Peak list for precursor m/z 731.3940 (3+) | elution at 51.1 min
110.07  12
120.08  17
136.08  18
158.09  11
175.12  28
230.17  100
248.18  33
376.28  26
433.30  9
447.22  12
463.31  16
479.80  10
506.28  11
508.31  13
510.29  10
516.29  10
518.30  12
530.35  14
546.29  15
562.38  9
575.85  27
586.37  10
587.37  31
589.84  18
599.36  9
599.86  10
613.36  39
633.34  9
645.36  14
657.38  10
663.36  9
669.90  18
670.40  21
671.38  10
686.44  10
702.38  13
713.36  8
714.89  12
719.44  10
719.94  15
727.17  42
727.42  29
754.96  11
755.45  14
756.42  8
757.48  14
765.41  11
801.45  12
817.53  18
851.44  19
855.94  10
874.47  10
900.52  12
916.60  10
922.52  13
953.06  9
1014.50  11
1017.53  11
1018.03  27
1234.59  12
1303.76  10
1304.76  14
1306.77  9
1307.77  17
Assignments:
y1 +R: 175.12
y6: 516.29
y7 +F: 663.36
y9 +ST: 851.44
y10 +Y: 1014.50
y12 +GY: 1234.59
b4^2: 479.80
b5^2 +G: 508.31
b6^2 +Y: 589.84
b7^2 +Y: 671.38
b8^2 +S: 714.89
b9^2 +T: 765.41
b11^2 +FA: 874.47
y1-NH3: 158.09
b9-H2O^2: 756.42
immonium F: 120.08
immonium Y: 136.08
tag ion: 230.17
First choice: [+229.1629]-LK[+229.1629]EEGYYSTFAAAGAR
Confidence in the match: 99%
Molecular formula: C94[13C]8H156N22[15N]2O29; Bond coverage: 9 of 15; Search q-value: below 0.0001; From protein: Aconitate hydratase B (Synpcc7942_0903, Q31PT6); Order not fixed by the main ion series: L1-E4, A12-A15

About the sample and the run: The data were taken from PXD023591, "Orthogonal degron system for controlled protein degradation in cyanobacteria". The origin of the sample is Synechococcus elongatus PCC 7942 = FACHB-805. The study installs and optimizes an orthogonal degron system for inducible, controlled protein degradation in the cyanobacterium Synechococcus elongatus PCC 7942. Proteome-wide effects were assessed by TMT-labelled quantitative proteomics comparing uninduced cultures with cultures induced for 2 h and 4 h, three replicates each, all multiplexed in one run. Recorded for this sample: strain: PCC 7942; method: TMT labelling, nanoLC-MS/MS Q Exactive HF-X, HCD DDA; mixed conditions: uninduced, 2 h induced, 4 h induced degron system (3 replicates each). The enzyme used for digestion was trypsin.